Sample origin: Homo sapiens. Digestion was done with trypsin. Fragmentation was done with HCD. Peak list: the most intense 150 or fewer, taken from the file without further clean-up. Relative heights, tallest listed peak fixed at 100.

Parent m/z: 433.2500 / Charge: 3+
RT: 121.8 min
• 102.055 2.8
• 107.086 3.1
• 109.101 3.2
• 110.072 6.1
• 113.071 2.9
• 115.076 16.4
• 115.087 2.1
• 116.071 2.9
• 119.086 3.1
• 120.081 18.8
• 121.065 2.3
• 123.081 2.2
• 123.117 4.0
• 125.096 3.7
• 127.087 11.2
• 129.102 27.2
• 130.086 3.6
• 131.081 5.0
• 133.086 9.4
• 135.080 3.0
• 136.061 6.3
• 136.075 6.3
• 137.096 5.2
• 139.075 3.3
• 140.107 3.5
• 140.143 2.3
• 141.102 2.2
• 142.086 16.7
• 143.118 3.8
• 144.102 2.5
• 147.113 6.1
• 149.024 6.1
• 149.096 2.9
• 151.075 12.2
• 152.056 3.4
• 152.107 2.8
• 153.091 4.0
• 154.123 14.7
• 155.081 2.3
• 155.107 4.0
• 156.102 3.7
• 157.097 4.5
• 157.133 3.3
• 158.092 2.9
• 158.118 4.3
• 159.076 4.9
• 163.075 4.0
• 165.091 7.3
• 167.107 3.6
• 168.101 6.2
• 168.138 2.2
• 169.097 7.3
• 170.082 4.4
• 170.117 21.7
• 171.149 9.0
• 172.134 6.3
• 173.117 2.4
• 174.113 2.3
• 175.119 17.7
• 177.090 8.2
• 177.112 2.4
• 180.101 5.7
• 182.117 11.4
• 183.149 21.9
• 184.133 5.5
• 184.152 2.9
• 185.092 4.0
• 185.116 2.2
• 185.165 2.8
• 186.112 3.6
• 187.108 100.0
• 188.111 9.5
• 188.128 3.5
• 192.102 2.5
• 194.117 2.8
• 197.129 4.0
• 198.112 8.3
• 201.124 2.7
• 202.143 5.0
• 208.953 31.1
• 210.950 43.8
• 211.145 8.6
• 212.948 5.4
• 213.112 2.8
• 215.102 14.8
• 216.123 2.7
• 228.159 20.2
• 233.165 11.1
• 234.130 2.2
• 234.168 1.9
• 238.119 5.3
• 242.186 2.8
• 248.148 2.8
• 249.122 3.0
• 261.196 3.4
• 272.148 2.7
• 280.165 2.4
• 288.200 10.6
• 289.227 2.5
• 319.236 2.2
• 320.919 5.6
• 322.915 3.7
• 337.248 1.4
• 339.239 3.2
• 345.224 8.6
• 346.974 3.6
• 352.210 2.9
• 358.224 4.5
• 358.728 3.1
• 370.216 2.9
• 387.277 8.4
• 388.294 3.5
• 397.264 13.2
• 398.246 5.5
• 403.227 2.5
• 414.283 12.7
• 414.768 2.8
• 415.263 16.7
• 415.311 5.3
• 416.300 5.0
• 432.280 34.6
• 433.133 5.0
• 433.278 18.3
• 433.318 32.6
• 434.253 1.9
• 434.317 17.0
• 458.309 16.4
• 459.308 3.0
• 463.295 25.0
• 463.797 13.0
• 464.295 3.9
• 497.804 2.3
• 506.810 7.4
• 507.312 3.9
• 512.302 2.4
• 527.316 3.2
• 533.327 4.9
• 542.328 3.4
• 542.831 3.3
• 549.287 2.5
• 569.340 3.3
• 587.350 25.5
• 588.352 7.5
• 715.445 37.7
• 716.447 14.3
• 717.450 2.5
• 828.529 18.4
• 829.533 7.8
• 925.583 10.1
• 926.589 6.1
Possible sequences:
1) DVASPLKELGLR - 0.90
Formula: C57H100N16O18 | Theoretical neutral mass: 1296.7402 Da | Precursor error: -9.2 ppm | Matched intensity: 33% | Backbone bonds with an ion: 10 of 11 | Protein's organism: Homo sapiens | Measured neutral mass: 1296.728 Da | Residues whose order the peaks leave open: D1-V2
Ions assigned:
mz,ion
102.055,Imm-E
158.092,y1-17
173.117,y3^2
175.119,y1
187.108,a2
188.111,a2 isotope
215.102,b2
288.200,y2
339.239,int PLK
345.224,y3
358.224,y6^2
358.728,y6^2 isotope
414.768,y7^2
458.309,y4
459.308,y4 isotope
463.295,y8^2
463.797,y8^2 isotope
464.295,y8^2 2nd isotope
497.804,y9-18^2
506.810,y9^2
507.312,y9^2 isotope
533.327,y10-18^2
542.328,y10^2
542.831,y10^2 isotope
569.340,y5-18
587.350,y5
588.352,y5 isotope
715.445,y6
716.447,y6 isotope
717.450,y6 2nd isotope
828.529,y7
829.533,y7 isotope
925.583,y8
926.589,y8 isotope